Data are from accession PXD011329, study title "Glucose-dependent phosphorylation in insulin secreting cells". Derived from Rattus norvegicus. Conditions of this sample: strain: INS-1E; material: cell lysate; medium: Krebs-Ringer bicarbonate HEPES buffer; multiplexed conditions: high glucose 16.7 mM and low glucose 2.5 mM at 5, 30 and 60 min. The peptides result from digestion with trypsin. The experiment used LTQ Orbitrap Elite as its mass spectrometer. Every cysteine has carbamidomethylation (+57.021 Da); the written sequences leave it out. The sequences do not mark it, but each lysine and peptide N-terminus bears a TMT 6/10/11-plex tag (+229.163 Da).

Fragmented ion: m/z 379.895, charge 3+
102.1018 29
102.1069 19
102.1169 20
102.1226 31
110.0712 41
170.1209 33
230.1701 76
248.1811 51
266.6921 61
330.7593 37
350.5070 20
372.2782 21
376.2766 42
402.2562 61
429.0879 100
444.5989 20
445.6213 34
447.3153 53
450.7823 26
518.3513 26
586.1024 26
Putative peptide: TAM(+15.99)AAAK (prob. 0.99)
Mods: oxidation on M3
Elemental formula: C43[13C]8H90N10[15N]2O14S
Precursor neutral mass: 1136.663 Da
Annotation: whole tag = 230.1701; b2 = 402.2562; y2 = 447.3153; y1 = 376.2766; y3 = 518.3513